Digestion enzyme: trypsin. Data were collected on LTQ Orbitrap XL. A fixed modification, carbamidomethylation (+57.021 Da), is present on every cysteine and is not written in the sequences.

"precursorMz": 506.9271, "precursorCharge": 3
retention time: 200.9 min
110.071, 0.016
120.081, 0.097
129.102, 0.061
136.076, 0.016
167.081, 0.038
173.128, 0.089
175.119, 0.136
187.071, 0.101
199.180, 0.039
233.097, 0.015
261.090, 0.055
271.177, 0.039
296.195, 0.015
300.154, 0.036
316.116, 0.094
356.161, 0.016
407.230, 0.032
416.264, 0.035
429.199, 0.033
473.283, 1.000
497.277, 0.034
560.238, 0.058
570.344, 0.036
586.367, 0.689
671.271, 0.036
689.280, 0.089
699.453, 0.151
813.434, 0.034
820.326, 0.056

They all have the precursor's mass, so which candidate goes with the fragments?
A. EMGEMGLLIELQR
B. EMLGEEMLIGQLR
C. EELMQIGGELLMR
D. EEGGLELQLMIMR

The answer is B.

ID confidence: 98%
Identified fragments:
175.119 y1
187.071 GE internal
233.097 a2
261.090 b2
271.177 y2-NH3
300.154 LGE internal
316.116 GEE internal
356.161 b3-H2O
416.264 y3
429.199 LGEE internal
473.283 y4
560.238 b5
586.367 y5
671.271 b6-H2O
689.280 b6
699.453 y6
820.326 b7